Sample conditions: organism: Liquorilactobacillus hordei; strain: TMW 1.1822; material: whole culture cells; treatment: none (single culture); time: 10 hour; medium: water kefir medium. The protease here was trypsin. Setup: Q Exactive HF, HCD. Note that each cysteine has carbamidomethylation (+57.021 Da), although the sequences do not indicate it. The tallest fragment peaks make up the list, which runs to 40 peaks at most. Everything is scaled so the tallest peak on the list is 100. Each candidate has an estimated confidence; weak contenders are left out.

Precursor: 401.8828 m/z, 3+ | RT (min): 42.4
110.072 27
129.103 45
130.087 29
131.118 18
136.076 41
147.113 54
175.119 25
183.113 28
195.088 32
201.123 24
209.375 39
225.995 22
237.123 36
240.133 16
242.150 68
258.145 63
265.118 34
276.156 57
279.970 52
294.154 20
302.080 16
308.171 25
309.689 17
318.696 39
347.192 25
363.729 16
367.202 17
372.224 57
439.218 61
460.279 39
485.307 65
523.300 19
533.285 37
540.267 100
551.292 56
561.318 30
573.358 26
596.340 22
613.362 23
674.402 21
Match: LGHVGSITYEK
Estimated probability: 0.99
Competing matches: none
Modified residues: none; Error: -2.5 ppm; Bonds covered: 6 of 10; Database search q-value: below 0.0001; Protein match: Leucine--tRNA ligase (leuS, A0A3Q8C9T9); Taxon: Liquorilactobacillus hordei; Order not fixed by the main ion series: L1-H3, V4-S6
Ions assigned:
110.072	immonium H
129.103	y1-H2O
130.087	y1-NH3
136.076	immonium Y
147.113	y1
258.145	y2-H2O
276.156	y2
294.154	int GHV
308.171	b3
439.218	y3
523.300	a6
533.285	b6-H2O
540.267	y4
551.292	b6